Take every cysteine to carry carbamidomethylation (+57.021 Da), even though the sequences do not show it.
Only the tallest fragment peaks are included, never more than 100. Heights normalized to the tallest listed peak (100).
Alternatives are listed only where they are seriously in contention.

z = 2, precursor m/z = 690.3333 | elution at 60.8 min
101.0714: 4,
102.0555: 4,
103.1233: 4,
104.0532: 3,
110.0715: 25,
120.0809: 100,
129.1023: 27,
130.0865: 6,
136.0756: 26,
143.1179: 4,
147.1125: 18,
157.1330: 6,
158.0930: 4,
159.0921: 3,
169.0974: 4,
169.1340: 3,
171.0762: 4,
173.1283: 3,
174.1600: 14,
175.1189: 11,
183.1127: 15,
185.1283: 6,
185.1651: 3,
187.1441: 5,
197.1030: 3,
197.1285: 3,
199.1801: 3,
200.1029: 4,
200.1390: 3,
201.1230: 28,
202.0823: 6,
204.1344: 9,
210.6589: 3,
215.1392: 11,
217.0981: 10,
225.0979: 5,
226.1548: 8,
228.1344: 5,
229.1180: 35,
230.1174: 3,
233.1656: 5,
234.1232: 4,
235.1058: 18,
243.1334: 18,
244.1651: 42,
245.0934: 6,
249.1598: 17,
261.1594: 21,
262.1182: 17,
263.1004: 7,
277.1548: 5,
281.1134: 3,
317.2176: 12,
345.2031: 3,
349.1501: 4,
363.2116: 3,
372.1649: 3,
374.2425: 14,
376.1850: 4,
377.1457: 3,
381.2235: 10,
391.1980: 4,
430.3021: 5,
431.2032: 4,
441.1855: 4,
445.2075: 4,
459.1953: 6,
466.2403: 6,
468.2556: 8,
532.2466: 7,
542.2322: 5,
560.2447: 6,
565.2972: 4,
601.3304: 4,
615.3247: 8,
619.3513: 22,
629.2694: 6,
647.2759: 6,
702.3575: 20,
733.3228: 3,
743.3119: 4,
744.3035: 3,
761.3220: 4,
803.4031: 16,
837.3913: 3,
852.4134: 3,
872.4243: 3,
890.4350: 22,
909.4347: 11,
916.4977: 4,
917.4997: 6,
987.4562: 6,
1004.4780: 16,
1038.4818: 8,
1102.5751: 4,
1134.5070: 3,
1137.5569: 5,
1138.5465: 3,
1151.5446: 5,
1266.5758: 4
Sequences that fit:
  LDFNSTSFSHPK, probability 99%
PTMs: none | Chemical formula: C62H90N16O20 | Mass error: +0.2 ppm | Intensity explained: 54% | Backbone bonds with an ion: 11 of 11 | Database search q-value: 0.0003 | Order not fixed by the main ion series: none
Peak identities: 120.0809 immonium F, 244.1651 y2, 229.1180 b2, 201.1230 a2, 129.1023 y1-H2O, 110.0715 immonium H, 890.4350 y8, 702.3575 y6, 147.1125 y1, 235.1058 int(SF), 262.1182 int(FN), 803.4031 y7, 1004.4780 y9, 381.2235 y3, 217.0981 int(SF-H2O), 615.3247 y5, 468.2556 y4, 226.1548 y2-H2O, 263.1004 int(DF), 130.0865 y1-NH3, 202.0823 int(NS), 987.4562 y9-NH3, 459.1953 int(SFSH), 225.0979 int(SH), 1151.5446 y10, 234.1232 int(FN-CO), 349.1501 int(FNS), 376.1850 b3, 1266.5758 y11, 372.1649 int(FSH), 197.1030 int(SH-CO), 363.2116 y3-H2O, 872.4243 y8-H2O, 377.1457 int(DFN)

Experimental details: Digested with trypsin. Acquisition instrument: Q Exactive HF.